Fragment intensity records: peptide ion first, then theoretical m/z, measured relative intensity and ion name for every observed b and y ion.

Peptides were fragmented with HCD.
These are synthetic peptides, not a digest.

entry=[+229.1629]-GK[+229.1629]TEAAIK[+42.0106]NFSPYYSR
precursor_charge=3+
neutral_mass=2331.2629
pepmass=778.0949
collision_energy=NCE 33
mass I assignment
175.12 160 y1
262.15 80 y2
287.19 20 b1
322.73 30 b2++
343.17 40 y5++
373.25 50 b3++
425.21 50 y3
437.77 400 b4++
473.29 420 b5++
508.81 999 b6++
565.35 450 b7++
588.28 30 y4
602.29 10 y9++
644.45 10 b2
650.41 400 b8++
685.33 260 y5
707.43 310 b9++
780.96 110 b10++
824.48 80 b11++
874.54 40 b4
919.43 100 y7
945.58 40 b5
1016.61 80 b6
1033.47 170 y8
1079.58 30 b15++
1129.70 50 b7
1203.58 100 y9
1316.66 30 y10
1387.70 10 y11
1458.74 10 y12

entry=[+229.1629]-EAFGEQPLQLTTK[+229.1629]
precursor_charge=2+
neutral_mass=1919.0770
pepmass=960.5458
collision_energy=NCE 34
mass I assignment
359.21 999 b1
376.28 739 y1
430.25 839 b2
477.32 549 y2
515.33 30 y7++
577.32 460 b3
578.37 589 y3
634.34 200 b4
691.46 360 y4
763.38 480 b5
819.51 180 y5
891.44 669 b6
932.60 50 y6
988.49 40 b7
1029.65 509 y7
1101.58 90 b8
1157.71 70 y8
1229.64 90 b9
1286.75 10 y9
1342.72 30 b10
1343.77 60 y10

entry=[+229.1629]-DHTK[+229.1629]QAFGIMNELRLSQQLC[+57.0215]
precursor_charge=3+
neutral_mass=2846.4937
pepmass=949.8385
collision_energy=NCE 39
mass I assignment
179.05 639 y1
292.13 160 y2
345.20 999 b1
420.19 30 y3
470.78 260 b4++
482.26 280 b2
534.81 549 b5++
570.33 390 b6++
583.30 120 b3
643.87 250 b7++
672.38 529 b8++
728.92 210 b9++
794.44 130 b10++
851.46 130 b11++
904.47 40 y7
915.98 140 b12++
972.52 60 b13++
1017.55 180 y8
1068.62 40 b5
1139.66 40 b6
1146.59 60 y9
1214.66 50 b17++
1252.16 30 y19++
1260.64 80 y10
1391.68 120 y11
1504.76 30 y12
1561.78 100 y13
1708.85 60 y14
1779.89 60 y15

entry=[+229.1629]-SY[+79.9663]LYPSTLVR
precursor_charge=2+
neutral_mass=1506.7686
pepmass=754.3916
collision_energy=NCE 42
mass I assignment
175.12 999 y1
274.19 160 y2
317.20 330 b1
387.27 120 y3
488.32 100 y4
560.23 280 b2
575.35 70 y5
672.40 460 y6
673.32 599 b3
835.47 140 y7
836.38 849 b4
933.43 20 b5
948.55 80 y8
1020.46 10 b6
1191.58 30 y9

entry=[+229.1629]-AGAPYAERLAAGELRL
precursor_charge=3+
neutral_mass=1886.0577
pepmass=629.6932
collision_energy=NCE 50
mass I assignment
132.10 30 y1
288.20 500 y2
301.21 150 b1
358.23 380 b2
429.27 999 b3
523.29 50 b8++
526.32 70 b4
579.83 10 b9++
587.35 20 y5
615.35 20 b10++
650.86 10 b11++
658.39 40 y6
679.37 20 b12++
689.38 190 b5
729.43 140 y7
729.91 40 y13++
743.90 10 b13++
760.42 80 b6
800.44 10 b14++
842.51 30 y8
889.46 40 b7